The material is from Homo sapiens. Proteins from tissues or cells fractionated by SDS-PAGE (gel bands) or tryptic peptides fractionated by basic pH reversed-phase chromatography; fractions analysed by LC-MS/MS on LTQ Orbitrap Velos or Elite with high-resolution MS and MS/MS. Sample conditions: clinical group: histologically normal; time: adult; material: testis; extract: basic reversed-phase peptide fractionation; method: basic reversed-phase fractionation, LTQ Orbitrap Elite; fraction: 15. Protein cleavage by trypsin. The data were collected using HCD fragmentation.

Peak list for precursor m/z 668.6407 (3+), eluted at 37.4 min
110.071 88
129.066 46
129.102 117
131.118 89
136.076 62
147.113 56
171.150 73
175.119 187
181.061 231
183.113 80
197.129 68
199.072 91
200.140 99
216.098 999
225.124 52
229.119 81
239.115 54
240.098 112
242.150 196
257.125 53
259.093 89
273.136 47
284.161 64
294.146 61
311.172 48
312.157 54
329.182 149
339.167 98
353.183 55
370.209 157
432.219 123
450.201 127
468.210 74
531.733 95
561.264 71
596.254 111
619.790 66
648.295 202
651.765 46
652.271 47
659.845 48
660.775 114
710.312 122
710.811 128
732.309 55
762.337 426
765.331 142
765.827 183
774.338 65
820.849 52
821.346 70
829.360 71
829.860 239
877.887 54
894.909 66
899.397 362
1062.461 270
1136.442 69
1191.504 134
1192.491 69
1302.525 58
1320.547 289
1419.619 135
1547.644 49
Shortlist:
1. SQLQQVEEYHNSEQER: 99%
Mods: none | Calculated monoisotopic mass: 2002.8981 Da | Precursor mass error: +1.1 ppm | Matched intensity: 75% | Bonds covered: 13 of 15 | Protein: Deuterosome assembly protein 1 (DEUP1, Q05D60) | Organism: Homo sapiens | Neutral mass: 2002.900 Da | Order taken from the database: S1-Q2, Q14-E15
Fragment annotation:
* 110.07 = imm. H
* 136.08 = imm. Y
* 175.12 = y1
* 199.07 = b2-NH3
* 216.10 = b2
* 229.12 = int(VE)
* 242.15 = int(QL)
* 257.13 = int(QQ)
* 259.09 = int(EE)
* 311.17 = b3-H2O
* 312.16 = b3-NH3
* 329.18 = b3
* 370.21 = int(QLQ)
* 432.22 = y3
* 450.20 = y7^2
* 531.73 = y8^2
* 561.26 = y4
* 596.25 = y9^2
* 648.30 = y5
* 651.77 = y10-H2O^2
* 652.27 = y10-H2O^2 isotope
* 660.78 = y10^2
* 710.31 = y11^2
* 710.81 = y11^2 isotope
* 762.34 = y6
* 765.33 = y12-H2O^2
* 765.83 = y12-NH3^2
* 774.34 = y12^2
* 829.36 = y13-H2O^2
* 829.86 = y13-NH3^2
* 894.91 = y14^2
* 899.40 = y7
* 1062.46 = y8
* 1191.50 = y9
* 1302.53 = y10-H2O
* 1320.55 = y10
* 1419.62 = y11